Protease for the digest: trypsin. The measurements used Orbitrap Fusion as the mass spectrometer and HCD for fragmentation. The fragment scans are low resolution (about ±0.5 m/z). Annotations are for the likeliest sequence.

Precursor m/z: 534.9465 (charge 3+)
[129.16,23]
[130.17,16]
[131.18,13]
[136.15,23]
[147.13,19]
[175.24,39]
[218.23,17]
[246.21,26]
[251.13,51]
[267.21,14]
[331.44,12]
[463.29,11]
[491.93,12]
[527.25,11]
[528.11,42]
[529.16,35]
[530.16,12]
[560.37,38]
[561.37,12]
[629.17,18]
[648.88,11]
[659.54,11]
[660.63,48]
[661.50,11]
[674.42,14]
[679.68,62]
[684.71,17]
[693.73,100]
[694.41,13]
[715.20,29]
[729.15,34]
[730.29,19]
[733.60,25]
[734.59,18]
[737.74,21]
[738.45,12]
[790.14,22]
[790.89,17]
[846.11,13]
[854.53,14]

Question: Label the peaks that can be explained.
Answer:
147.13,y1 +K
218.23,y2 +A
175.24,y3^2+ +M
659.54,y11^2+
737.74,y12^2+ +R
528.11,b4
693.73,b11^2+
729.15,b12^2+ +A
129.16,y1-18
694.41,b6-18

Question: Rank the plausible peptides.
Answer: ERLEALREEQMAK (prob. 98%)

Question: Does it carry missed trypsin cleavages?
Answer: Count: 2. Location: after R2 and R7.

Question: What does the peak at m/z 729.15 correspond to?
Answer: Peak at m/z 729.15, assigned b12^2+: the first 12 residues (ERLEALREEQMA), charge 2+.

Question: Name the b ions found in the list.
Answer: b4, b11 and b12.